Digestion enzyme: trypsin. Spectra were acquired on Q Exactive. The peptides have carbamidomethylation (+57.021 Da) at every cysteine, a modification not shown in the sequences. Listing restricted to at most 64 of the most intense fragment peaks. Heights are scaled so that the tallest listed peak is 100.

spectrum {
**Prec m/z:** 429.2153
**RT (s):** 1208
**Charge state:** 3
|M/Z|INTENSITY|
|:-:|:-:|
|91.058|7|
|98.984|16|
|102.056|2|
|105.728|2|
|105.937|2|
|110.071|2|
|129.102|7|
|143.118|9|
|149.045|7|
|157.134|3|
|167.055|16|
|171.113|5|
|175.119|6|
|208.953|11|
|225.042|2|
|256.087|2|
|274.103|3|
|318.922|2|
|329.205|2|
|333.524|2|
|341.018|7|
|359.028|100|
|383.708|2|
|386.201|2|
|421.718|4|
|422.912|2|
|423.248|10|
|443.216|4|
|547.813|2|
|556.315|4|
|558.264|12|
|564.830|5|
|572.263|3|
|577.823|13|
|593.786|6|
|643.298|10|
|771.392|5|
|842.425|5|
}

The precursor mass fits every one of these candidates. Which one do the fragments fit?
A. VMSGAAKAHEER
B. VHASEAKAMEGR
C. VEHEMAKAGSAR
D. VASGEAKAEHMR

D: VASGEAKAEHMR.

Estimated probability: 99%
Fragment ions: immonium E 102.056, immonium H 110.071, a2 143.118, b2 171.113, y1 175.119, internal SGE 274.103, y6^2 386.201, y7^2 421.718, y3 443.216, y10^2 558.264, y4 572.263, y11^2 593.786, y5 643.298, y6 771.392, y7 842.425